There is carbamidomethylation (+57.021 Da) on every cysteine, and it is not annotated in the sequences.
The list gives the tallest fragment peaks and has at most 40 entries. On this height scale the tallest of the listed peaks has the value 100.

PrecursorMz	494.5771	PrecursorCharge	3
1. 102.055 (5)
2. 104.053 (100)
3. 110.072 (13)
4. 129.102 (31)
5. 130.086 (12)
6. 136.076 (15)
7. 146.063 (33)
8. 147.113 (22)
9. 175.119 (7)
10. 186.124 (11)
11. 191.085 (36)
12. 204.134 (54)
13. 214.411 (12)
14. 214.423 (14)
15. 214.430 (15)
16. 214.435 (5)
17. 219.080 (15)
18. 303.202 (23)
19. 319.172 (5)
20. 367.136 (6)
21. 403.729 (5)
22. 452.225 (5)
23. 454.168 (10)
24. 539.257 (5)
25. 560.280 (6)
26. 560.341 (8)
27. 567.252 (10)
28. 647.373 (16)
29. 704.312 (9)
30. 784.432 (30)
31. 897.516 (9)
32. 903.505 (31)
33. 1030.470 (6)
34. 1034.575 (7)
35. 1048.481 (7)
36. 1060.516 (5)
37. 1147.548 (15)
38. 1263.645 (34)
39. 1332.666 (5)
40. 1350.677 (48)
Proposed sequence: MSGGDHIHSGTVVGK
Estimated confidence: very strong
Formula: C61H100N20O21S
Calculated monoisotopic mass: 1480.7093 Da
Precursor mass error: +0.1 ppm
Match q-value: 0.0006
Observed mass: 1480.709 Da
Order not shown by the fragments: G3-D5, G10-V12
Fragment annotation: {"immonium M": 104.053, "immonium H": 110.072, "y1-18": 129.102, "y1-17": 130.086, "y1": 147.113, "y2-18": 186.124, "a2": 191.085, "y2": 204.134, "b2": 219.080, "y3": 303.202, "internal GGDH": 367.136, "y6": 560.341, "y7": 647.373, "y8": 784.432, "y9": 897.516, "y10": 1034.575, "y13": 1263.645, "y14-18": 1332.666, "y14": 1350.677}

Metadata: The sample was prepared from Nicotiana benthamiana. Sample details: material: leaf; extract: streptavidin-enriched biotinylated proteins; treatment: biotin labelling; method: Q Exactive HF, top7; pooled peak list. The protease used was trypsin. Processing: isotope clusters collapsed and converted to charge 1; other peaks left as measured.